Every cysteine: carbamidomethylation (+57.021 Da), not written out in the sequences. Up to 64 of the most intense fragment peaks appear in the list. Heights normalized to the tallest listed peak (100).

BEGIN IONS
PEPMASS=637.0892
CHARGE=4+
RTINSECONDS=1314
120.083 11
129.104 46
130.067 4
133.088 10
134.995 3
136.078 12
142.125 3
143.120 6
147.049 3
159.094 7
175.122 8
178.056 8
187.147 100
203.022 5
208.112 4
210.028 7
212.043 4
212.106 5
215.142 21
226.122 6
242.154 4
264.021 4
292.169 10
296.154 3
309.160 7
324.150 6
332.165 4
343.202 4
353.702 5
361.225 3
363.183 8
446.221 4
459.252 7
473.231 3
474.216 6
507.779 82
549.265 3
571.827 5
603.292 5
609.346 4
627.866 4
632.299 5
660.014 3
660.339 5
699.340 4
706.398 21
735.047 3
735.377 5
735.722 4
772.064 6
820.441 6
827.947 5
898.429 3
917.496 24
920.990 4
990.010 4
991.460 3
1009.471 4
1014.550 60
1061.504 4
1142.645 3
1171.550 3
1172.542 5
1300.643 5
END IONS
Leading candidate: TLQPQHWTTFYKPPNPTFSVR
Estimated confidence: 0.90
Modified residues: none
Precursor error: +14.3 ppm
Cleavages seen: 13 of 20
From protein: Rho GTPase-activating protein 29 (Arhgap29, Q8CGF1)
Position in protein: 1162-1182
Protein's organism: Mus musculus
Order not shown by the fragments: T1-L2, P4-Q5, T8-Y11, T17-F18, S19-V20
Ions assigned: y1 = 175.122, y3 = 361.225, y5 = 609.346, y6 = 706.398, y6²⁺ = 353.702, y7 = 820.441, y8 = 917.496, y8²⁺ = 459.252, y9 = 1014.550, y9²⁺ = 507.779, y10 = 1142.645, y10²⁺ = 571.827, y14²⁺ = 827.947, y15²⁺ = 920.990, y16³⁺ = 660.014, y18³⁺ = 735.047, b2 = 215.142, b3 = 343.202, a2 = 187.147, PN internal = 212.106, QP internal = 226.122, LQ internal = 242.154, YK internal = 292.169, HW-CO internal = 296.154, PPN internal = 309.160, HW internal = 324.150, PQH internal = 363.183, PQHW internal = 549.265, F immonium = 120.083, Y immonium = 136.078, W immonium = 159.094, y18³⁺+i = 735.377

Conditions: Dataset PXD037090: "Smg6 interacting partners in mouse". The specimen is from Mus musculus. Sample conditions: material: testis lysate; treatment: immunoprecipitation with anti-SMG7. The proteins were cleaved with trypsin. The mass spectrometer used was LTQ Orbitrap Elite, with HCD as the fragmentation method.